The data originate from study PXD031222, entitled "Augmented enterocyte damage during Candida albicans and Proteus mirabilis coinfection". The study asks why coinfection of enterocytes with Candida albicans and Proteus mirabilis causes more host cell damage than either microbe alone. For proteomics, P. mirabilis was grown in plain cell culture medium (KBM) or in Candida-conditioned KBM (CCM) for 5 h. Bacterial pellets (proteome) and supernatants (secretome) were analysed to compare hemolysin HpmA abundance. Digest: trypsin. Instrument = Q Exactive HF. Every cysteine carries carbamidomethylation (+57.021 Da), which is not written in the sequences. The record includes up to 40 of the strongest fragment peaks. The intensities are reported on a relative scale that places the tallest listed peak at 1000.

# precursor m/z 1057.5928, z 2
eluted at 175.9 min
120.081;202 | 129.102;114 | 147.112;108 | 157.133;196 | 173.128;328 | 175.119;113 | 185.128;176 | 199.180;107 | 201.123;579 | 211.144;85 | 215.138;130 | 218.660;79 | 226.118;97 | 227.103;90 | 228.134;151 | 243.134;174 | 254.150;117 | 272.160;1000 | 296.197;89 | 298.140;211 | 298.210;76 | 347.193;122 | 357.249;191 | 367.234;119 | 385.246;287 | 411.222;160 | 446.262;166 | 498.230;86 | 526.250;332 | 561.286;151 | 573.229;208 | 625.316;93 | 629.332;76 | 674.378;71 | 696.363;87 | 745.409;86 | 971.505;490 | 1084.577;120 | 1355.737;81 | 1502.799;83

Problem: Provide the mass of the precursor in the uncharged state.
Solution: Using (m/z − 1.00728) × 2, the mass is 2113.171 Da.

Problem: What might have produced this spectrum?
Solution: SIAILNFGTLLPEALDVAEK, 99%

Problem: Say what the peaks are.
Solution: 120.081 = imm(F); 129.102 = y1-H2O; 147.112 = y1; 157.133 = int IA-CO; 173.128 = a2; 185.128 = int IA; 201.123 = b2; 211.144 = int LP; 215.138 = int TL; 227.103 = int PE; 228.134 = int LN; 254.150 = b3-H2O; 272.160 = b3; 298.140 = int PEA; 298.210 = int IAI; 347.193 = y3; 357.249 = a4; 367.234 = b4-H2O; 385.246 = b4; 411.222 = int LPEA; 446.262 = y4; 526.250 = int PEALD; 561.286 = y5; 625.316 = int PEALDV; 674.378 = y6; 745.409 = y7; 971.505 = y9; 1084.577 = y10; 1355.737 = y13; 1502.799 = y14